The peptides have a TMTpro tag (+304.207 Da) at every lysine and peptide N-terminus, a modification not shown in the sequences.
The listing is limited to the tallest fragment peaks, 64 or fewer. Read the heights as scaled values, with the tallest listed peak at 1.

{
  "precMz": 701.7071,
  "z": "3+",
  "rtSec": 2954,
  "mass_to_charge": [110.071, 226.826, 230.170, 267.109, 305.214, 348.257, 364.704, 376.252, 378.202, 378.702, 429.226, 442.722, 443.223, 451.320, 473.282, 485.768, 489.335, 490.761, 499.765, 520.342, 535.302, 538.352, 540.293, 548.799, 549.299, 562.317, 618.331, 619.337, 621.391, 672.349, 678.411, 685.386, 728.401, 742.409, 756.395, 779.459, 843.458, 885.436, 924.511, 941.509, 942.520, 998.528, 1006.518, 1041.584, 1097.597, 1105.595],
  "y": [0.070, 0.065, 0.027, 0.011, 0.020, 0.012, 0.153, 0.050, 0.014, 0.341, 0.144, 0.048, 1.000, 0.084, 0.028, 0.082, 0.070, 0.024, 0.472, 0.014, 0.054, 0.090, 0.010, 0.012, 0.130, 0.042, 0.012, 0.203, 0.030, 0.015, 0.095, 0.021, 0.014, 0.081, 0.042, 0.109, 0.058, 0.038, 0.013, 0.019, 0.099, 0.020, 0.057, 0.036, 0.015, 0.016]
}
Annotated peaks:
y1: 451.32
y2: 538.35
y3: 685.39
y4: 742.41
y5: 843.46
y6: 1006.52
y7: 1105.60
b3: 562.32
b4: 619.34
b5: 756.40
b5++: 378.70
b6: 885.44
b6++: 443.22
b7: 998.53
b7++: 499.77
b8: 1097.60
b8++: 549.30
y2-H2O: 520.34
y3-CH4SO: 621.39
y4-CH4SO: 678.41
y5-CH4SO: 779.46
y6-CH4SO: 942.52
y7-CH4SO: 1041.58
b7-H2O++: 490.76
b8-H2O++: 540.29
b10-H2O++: 672.35
a5: 728.40
int. HE: 267.11
immonium H: 110.07
whole tag: 305.21
Peptide candidates:
#1 DAAGHELVYTGM[Oxidation]SK (99%)
Mods: oxidation on M12
Elemental formula: C79[13C]14H149N19[15N]4O29S
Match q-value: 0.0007
Observed mass: 2102.099 Da

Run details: Protease: trypsin. What were the spectra measured on? Orbitrap Fusion Lumos.